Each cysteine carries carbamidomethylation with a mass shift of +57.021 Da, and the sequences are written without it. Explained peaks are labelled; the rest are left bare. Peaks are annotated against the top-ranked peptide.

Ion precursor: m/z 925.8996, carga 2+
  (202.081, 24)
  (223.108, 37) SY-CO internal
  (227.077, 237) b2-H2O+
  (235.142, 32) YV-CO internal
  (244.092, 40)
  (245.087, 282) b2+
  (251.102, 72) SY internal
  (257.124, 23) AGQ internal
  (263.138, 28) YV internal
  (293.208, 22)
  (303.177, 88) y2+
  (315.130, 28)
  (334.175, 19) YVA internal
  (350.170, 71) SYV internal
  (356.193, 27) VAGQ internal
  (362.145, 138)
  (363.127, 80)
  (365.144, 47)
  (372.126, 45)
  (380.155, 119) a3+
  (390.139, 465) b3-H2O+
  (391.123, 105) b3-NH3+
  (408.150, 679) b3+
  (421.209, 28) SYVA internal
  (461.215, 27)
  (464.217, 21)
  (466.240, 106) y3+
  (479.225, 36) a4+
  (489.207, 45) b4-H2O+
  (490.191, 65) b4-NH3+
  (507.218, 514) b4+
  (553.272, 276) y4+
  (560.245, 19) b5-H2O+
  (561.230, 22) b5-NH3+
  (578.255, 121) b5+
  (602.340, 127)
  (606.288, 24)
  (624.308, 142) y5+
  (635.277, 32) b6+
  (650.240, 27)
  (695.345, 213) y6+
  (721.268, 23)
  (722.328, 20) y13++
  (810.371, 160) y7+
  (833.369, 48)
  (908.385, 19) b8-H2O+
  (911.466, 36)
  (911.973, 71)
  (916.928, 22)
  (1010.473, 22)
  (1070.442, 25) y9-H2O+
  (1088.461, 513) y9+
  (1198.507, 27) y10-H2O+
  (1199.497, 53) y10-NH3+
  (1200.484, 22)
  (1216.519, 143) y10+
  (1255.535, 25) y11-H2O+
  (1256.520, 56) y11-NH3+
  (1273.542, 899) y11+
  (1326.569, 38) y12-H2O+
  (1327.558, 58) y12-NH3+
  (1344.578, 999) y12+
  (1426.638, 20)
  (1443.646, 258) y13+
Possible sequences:
- [+43.0058]-NSYVAGQYDDAASYQR 0.99
Formula: C78H111N23O30
Explained intensity: 89%
Backbone bonds with an ion: 12 of 15
Source protein: Glucose-6-phosphate 1-dehydrogenase (G6PD, P11413)
Protein positions: 105-120
Species: Homo sapiens
Residues the ladder does not order: N1-S2, Y8-D9, Q15-R16

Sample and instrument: The analysed material came from Homo sapiens. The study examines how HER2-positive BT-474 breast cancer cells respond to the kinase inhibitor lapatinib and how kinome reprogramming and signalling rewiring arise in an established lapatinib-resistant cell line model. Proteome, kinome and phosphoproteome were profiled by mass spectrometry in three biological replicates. Sample details: strain: BT-474; material: cultured breast cancer cells; extract: full proteome, hydrophilic strong anion exchange fractionation; fraction: 19. Proteins were digested with trypsin. How were the ions fragmented? By HCD.